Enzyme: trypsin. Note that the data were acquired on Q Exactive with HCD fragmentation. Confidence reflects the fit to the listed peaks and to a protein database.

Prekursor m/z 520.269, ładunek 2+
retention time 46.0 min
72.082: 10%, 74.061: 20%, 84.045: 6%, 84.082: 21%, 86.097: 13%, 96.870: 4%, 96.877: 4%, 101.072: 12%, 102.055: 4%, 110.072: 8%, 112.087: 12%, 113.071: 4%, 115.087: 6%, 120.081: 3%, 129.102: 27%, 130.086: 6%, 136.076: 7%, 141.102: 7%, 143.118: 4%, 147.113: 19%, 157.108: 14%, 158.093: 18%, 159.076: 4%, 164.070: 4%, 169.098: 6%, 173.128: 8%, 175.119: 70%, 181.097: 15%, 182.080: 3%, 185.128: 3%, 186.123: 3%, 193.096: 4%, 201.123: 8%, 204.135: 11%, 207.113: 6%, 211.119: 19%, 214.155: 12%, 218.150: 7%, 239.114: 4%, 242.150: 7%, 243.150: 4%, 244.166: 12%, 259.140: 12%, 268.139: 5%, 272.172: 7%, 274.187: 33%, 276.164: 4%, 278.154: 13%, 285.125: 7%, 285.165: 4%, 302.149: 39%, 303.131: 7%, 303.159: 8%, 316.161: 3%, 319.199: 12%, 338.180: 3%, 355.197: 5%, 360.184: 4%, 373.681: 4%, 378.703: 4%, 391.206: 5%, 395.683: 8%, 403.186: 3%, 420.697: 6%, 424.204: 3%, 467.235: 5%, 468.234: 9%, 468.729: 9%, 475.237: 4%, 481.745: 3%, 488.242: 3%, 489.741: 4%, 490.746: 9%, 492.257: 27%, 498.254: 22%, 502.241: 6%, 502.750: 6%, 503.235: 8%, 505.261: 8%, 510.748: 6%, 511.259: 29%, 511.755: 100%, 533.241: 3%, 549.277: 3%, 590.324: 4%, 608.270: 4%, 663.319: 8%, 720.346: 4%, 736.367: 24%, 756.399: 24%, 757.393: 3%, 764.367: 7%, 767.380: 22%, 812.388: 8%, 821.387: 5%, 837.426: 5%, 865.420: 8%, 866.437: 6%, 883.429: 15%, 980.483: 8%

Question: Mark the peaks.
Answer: y1 = 175.119, y2 = 276.164, y7 = 812.388, y8 = 883.429, b5 = 549.277, b6 = 663.319, b7 = 764.367, b8 = 865.420, y1-H2O = 157.108, y1-NH3 = 158.093, y2-NH3 = 259.140, y3-NH3 = 360.184, b2-NH3 = 211.119, b4-NH3(2+) = 193.096, b7-H2O(2+) = 373.681, b8-H2O(2+) = 424.204, a7 = 736.367, prec-H2O(2+) = 511.259, prec-NH3(2+) = 511.755, imm. T = 74.061, imm. R-NH3 = 112.087, imm. F = 120.081

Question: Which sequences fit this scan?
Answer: RASSFNTTR
Match confidence: almost certain

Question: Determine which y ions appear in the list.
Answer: y1, y2, y7 and y8.

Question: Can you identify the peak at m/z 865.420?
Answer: m/z 865.420 corresponds to b8, i.e. the first 8 residues (RASSFNTT), charge 1+.

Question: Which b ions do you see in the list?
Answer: b5, b6, b7 and b8.

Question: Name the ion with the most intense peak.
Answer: The peak at m/z 511.755 is assigned to prec-NH3(2+), which represents the whole peptide after loss of ammonia.